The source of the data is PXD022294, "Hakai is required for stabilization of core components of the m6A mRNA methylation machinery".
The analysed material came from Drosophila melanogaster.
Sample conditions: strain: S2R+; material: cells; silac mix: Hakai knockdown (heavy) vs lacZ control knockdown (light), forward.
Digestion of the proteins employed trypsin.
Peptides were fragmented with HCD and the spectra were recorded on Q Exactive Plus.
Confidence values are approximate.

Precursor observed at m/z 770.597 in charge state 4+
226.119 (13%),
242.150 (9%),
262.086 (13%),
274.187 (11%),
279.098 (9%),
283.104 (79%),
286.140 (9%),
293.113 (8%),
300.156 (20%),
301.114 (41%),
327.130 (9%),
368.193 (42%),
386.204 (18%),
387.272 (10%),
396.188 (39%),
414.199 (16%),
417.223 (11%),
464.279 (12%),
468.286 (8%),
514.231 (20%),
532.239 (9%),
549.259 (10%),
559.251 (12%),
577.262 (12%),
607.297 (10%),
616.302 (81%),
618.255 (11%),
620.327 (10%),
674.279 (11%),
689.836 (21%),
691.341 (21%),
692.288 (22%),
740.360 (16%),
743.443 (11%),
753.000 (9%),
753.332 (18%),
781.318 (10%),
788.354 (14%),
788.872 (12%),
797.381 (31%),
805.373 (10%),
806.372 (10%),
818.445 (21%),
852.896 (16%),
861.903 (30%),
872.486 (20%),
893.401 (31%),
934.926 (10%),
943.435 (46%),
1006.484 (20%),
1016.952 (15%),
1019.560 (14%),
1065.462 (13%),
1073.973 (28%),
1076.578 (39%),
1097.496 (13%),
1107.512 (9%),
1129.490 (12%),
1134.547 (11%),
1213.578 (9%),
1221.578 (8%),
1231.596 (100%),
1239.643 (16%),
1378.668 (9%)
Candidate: EGNLYDIQNM[Oxidation]YENTFPQISDHHFDK[Label:13C(6)15N(2)] [very high]
PTMs: oxidation on M10 and a heavy SILAC label on K25 | Calculated mass: 3078.3545 Da | Bond coverage: 19 of 24 | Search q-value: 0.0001 | Protein match: Eukaryotic translation initiation factor 3 subunit L (eIF3l, Q9VTU4) | Position in protein: 55-79 | Protein's organism: Drosophila melanogaster | Order not fixed by the main ion series: E1-N3, F23-K25
Marked peaks: int. PQ = 226.119; int. IQ = 242.150; int. NM[Oxidation] = 262.086; int. YD = 279.098; b3-H2O = 283.104; int. YE = 293.113; b3 = 301.114; a4 = 386.204; b4-H2O = 396.188; b4 = 414.199; y3 = 417.223; b5-H2O = 559.251; b5 = 577.262; y10-H2O²⁺ = 607.297; y10²⁺ = 616.302; b6-H2O = 674.279; y11²⁺ = 689.836; y5 = 691.341; b6 = 692.288; y12²⁺ = 740.360; b7-NH3 = 788.354; y13-NH3²⁺ = 788.872; y13²⁺ = 797.381; b7 = 805.373; y6 = 806.372; y14-H2O²⁺ = 852.896; y14²⁺ = 861.903; y7 = 893.401; y15-NH3²⁺ = 934.926; y15²⁺ = 943.435; y8 = 1006.484; y16²⁺ = 1016.952; y17-NH3²⁺ = 1065.462; y17²⁺ = 1073.973; y18-NH3²⁺ = 1129.490; y9 = 1134.547; y10-H2O = 1213.578; y10 = 1231.596; y11 = 1378.668